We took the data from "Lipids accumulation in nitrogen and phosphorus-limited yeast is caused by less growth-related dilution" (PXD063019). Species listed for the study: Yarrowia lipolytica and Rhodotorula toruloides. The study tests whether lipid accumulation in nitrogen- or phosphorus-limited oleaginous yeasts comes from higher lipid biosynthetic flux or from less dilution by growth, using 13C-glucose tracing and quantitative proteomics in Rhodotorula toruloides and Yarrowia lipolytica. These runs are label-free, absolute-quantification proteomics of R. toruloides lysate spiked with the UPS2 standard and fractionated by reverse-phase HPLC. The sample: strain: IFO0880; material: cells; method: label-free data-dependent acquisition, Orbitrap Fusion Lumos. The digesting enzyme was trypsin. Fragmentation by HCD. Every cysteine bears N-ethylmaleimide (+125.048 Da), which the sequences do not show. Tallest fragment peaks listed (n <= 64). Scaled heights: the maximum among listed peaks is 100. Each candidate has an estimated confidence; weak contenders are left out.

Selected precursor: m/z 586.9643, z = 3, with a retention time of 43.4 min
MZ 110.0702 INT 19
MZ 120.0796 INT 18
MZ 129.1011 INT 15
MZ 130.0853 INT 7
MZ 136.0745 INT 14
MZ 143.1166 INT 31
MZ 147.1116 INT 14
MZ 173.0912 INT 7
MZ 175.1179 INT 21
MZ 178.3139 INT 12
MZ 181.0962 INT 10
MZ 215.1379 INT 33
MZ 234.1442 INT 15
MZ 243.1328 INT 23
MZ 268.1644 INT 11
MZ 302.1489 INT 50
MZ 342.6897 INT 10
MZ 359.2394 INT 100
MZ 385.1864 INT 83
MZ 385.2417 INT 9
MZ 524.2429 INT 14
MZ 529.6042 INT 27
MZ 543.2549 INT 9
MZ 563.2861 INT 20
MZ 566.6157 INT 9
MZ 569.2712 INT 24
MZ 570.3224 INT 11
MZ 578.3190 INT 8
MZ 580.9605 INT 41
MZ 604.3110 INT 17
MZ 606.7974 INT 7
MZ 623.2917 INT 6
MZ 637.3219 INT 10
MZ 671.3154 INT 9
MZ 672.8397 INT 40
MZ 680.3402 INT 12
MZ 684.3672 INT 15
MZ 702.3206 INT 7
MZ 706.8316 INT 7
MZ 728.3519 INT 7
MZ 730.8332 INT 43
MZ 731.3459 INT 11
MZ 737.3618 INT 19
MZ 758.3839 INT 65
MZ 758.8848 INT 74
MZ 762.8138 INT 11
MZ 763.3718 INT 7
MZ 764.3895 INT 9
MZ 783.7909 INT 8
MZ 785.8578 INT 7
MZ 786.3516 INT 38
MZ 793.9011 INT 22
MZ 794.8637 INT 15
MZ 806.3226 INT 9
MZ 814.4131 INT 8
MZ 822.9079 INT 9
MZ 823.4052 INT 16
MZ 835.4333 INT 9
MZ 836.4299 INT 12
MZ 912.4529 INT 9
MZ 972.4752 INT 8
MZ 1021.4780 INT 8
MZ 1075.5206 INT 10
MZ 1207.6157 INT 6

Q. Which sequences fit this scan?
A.
1. ATLEHGVGFYHEALSK 99%

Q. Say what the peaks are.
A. H immonium 110.0702, F immonium 120.0796, y1-H2O 129.1011, y1-NH3 130.0853, Y immonium 136.0745, y1 147.1116, b2 173.0912, y2 234.1442, b3-H2O 268.1644, y6^2 342.6897, y14^3 529.6042, y15^3 563.2861, precursor-H2O^3 580.9605, y11^2 604.3110, b11^2 606.7974, b12^2 671.3154, y12^2 672.8397, y6 684.3672, b13^2 706.8316, y13-H2O^2 728.3519, y13^2 737.3618, b14^2 763.3718, y14^2 793.9011, y15-H2O^2 835.4333, b9 912.4529, b10 1075.5206, y11 1207.6157